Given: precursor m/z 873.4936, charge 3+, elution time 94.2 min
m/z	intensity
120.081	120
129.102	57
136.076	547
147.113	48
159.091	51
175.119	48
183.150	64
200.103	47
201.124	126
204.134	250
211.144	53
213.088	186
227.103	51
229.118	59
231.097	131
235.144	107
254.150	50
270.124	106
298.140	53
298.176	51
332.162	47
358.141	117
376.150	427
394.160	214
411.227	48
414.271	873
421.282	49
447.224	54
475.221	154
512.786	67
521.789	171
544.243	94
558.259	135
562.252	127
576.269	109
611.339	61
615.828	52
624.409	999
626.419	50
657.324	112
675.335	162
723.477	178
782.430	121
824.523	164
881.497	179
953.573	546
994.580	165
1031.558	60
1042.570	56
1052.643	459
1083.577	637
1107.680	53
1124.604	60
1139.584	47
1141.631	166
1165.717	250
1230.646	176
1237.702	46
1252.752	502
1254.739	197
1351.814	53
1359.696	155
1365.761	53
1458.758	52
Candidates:
1. RPIPTVYNTVLQELIVQQHLTR: 0.90
Modified residues: none
Chemical formula: C118H196N34O33
Theoretical neutral mass: 2617.4704 Da
Share of listed intensity explained: 16%
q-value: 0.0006
Protein: Protein THYLAKOID FORMATION1, chloroplastic (A0A3Q7I9J3)
Location: 85-106
Taxon: Solanum lycopersicum
Residues whose order the peaks leave open: R1-T9, L11-L14, Q17-T21
Matched peaks:
120.081	120	?
129.102	57	?
136.076	547	imm Y
147.113	48	?
159.091	51	?
175.119	48	y1
183.150	64	?
200.103	47	?
201.124	126	?
204.134	250	?
211.144	53	?
213.088	186	?
227.103	51	?
229.118	59	?
231.097	131	?
235.144	107	?
254.150	50	?
270.124	106	?
298.140	53	?
298.176	51	?
332.162	47	?
358.141	117	?
376.150	427	?
394.160	214	?
411.227	48	?
414.271	873	?
421.282	49	?
447.224	54	?
475.221	154	?
512.786	67	b9-18(2+)
521.789	171	b9(2+)
544.243	94	?
558.259	135	?
562.252	127	?
576.269	109	?
611.339	61	?
615.828	52	?
624.409	999	?
626.419	50	?
657.324	112	?
675.335	162	?
723.477	178	?
782.430	121	y6
824.523	164	?
881.497	179	y7
953.573	546	?
994.580	165	y8
1031.558	60	?
1042.570	56	b9
1052.643	459	?
1083.577	637	?
1107.680	53	?
1124.604	60	b10-17
1139.584	47	?
1141.631	166	b10
1165.717	250	?
1230.646	176	?
1237.702	46	b11-17
1252.752	502	?
1254.739	197	?
1351.814	53	?
1359.696	155	?
1365.761	53	b12-17
1458.758	52	?
Probably co-isolated: ETYVSLVETVPLPIGK/2 at m/z 872.99, with 147.113 -> y1 | 204.134 -> y2 | 231.097 -> b2 | 394.160 -> b3 | 414.271 -> y4 | 624.409 -> y6 | 723.477 -> y7 | 824.523 -> y8 | 953.573 -> y9 | 1052.643 -> y10 | 1165.717 -> y11 | 1252.752 -> y12 | 1351.814 -> y13

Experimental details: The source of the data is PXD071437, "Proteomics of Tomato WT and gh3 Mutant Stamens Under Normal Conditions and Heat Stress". The biological source of the sample is Solanum lycopersicum. Sample conditions: strain: Micro-Tom; material: stamens from 10 mm floral buds. The proteins underwent trypsin digestion. Instrument | Q Exactive.